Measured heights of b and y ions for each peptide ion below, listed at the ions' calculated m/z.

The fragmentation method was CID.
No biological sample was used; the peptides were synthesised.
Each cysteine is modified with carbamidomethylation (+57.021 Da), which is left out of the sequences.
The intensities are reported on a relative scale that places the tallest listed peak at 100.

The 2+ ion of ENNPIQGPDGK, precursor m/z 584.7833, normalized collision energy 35
204.134 <4> [y2]
237.121 <1> [y5^2]
244.093 <6> [b2]
301.151 <1> [y6^2]
319.161 <1> [y3]
358.136 <5> [b3]
406.219 <10> [y8^2]
416.214 <9> [y4]
455.188 <9> [b4]
463.241 <12> [y9^2]
473.235 <100> [y5]
520.262 <5> [y10^2]
568.273 <18> [b5]
601.294 <24> [y6]
696.331 <10> [b6]
714.378 <5> [y7]
753.353 <7> [b7]
811.431 <38> [y8]
850.405 <1> [b8]
925.474 <10> [y9]
965.432 <6> [b9]
1022.454 <1> [b10]
1039.517 <1> [y10]

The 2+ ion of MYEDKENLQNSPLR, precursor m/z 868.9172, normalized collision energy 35
288.203 <1> [y2]
295.111 <9> [b2]
385.256 <20> [y3]
414.240 <2> [y7^2]
424.154 <11> [b3]
471.262 <1> [y8^2]
472.288 <26> [y4]
512.226 <1> [b8^2]
539.181 <16> [b4]
576.255 <2> [b9^2]
586.331 <36> [y5]
599.831 <43> [y10^2]
633.277 <2> [b10^2]
657.344 <54> [y11^2]
667.276 <8> [b5]
676.793 <2> [b11^2]
714.389 <58> [y6]
721.865 <39> [y12^2]
725.319 <2> [b12^2]
796.318 <38> [b6]
803.397 <22> [y13^2]
827.473 <35> [y7]
910.361 <11> [b7]
941.516 <73> [y8]
1023.445 <21> [b8]
1070.559 <100> [y9]
1151.504 <12> [b9]
1198.654 <21> [y10]
1265.547 <14> [b10]
1313.681 <18> [y11]
1352.579 <10> [b11]
1442.723 <9> [y12]
1449.631 <1> [b12]
1562.716 <4> [b13]
1605.787 <1> [y13]

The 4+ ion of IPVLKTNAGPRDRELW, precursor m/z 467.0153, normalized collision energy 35
205.097 <1> [y1]
211.144 <1> [b2]
276.199 <1> [b5^2]
292.156 <1> [y6^3]
302.166 <1> [y4^2]
310.213 <1> [b3]
318.181 <1> [y2]
324.507 <1> [y7^3]
343.514 <1> [y8^3]
359.680 <1> [y5^2]
367.193 <1> [y9^3]
383.236 <1> [b11^3]
383.745 <1> [b7^2]
419.263 <1> [b8^2]
421.579 <1> [b12^3]
423.297 <1> [b4]
438.890 <100> [y11^3]
447.224 <1> [y3]
447.774 <1> [b9^2]
473.612 <1> [b13^3]
486.257 <1> [y7^2]
496.300 <1> [b10^2]
514.767 <1> [y8^2]
516.627 <1> [b14^3]
550.286 <2> [y9^2]
554.321 <4> [b15^3]
574.351 <1> [b11^2]
603.325 <1> [y4]
607.307 <2> [y10^2]
631.864 <1> [b12^2]
652.439 <1> [b6]
657.831 <2> [y11^2]
718.352 <1> [y5]
721.879 <1> [y12^2]
774.436 <1> [b14^2]
778.421 <1> [y13^2]
827.955 <1> [y14^2]
837.519 <1> [b8]
874.453 <1> [y6]
876.481 <1> [y15^2]
1099.564 <1> [y9]

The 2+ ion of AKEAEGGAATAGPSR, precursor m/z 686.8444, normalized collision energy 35
200.139 <4> [b2]
262.151 <1> [y2]
322.156 <1> [b7^2]
329.182 <12> [b3]
330.177 <4> [y7^2]
359.204 <6> [y3]
393.193 <1> [b9^2]
394.206 <1> [y9^2]
400.219 <8> [b4]
416.225 <22> [y4]
479.235 <1> [b11^2]
487.239 <20> [y11^2]
487.262 <20> [y5]
529.262 <23> [b5]
556.273 <1> [b13^2]
586.283 <7> [b6]
587.278 <2> [y13^2]
588.310 <26> [y6]
643.305 <7> [b7]
651.326 <14> [y14^2]
659.347 <29> [y7]
714.342 <10> [b8]
730.384 <15> [y8]
785.379 <12> [b9]
787.406 <26> [y9]
844.427 <100> [y10]
886.427 <8> [b10]
957.464 <13> [b11]
973.470 <43> [y11]
1014.485 <5> [b12]
1044.507 <45> [y12]
1111.538 <1> [b13]
1173.549 <45> [y13]
1198.570 <2> [b14]
1301.644 <1> [y14]

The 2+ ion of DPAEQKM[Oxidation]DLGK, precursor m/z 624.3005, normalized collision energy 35
204.134 <1> [y2]
213.087 <1> [b2]
284.124 <1> [b3]
290.144 <1> [y5^2]
317.218 <5> [y3]
335.164 <1> [b6^2]
413.167 <1> [b4]
418.221 <1> [y7^2]
432.245 <1> [y4]
466.195 <1> [b8^2]
482.742 <1> [y8^2]
518.261 <5> [y9^2]
522.737 <1> [b9^2]
541.225 <1> [b5]
551.248 <1> [b10^2]
566.787 <100> [y10^2]
579.281 <2> [y5]
669.320 <1> [b6]
707.376 <1> [y6]
816.356 <2> [b7]
835.434 <3> [y7]
931.383 <4> [b8]
964.477 <2> [y8]
1035.514 <1> [y9]
1044.467 <1> [b9]
1101.488 <1> [b10]
1132.567 <1> [y10]